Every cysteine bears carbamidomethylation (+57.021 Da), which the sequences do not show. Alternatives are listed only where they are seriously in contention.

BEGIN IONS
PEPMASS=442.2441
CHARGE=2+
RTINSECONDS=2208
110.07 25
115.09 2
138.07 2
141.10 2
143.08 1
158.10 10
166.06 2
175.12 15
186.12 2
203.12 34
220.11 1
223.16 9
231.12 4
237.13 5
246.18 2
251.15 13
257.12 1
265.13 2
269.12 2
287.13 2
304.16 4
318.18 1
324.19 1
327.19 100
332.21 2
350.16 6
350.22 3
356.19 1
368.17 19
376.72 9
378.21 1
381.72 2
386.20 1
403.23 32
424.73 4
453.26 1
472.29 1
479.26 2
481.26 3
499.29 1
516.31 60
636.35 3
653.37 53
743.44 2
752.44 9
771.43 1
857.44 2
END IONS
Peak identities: 110.07 (H immonium), 175.12 (y1), 203.12 (a2), 223.16 (int. HL-CO), 231.12 (b2), 237.13 (int. VH), 251.15 (int. HL), 287.13 (y2-NH3), 304.16 (y2), 318.18 (y5-H2O++), 327.19 (y5++), 350.16 (b3-H2O), 350.22 (int. VHL), 368.17 (b3), 376.72 (y6++), 386.20 (y3-NH3), 403.23 (y3), 453.26 (a4), 479.26 (int. HLVE), 481.26 (b4), 499.29 (y4-NH3), 516.31 (y4), 636.35 (y5-NH3), 653.37 (y5), 752.44 (y6)
First choice: MVHLVER
ID confidence: very high, 99%
Mods: none | Chemical formula: C38H66N12O10S | Mass error: -1.0 ppm | Matched intensity: 90% | Bond coverage: 6 of 6 | From protein: Serine/threonine-protein kinase 25 (STK25, O00506) | Position in protein: 405-411 | Taxon: Homo sapiens

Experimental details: The specimen is from Homo sapiens. Note that fragmentation was by HCD.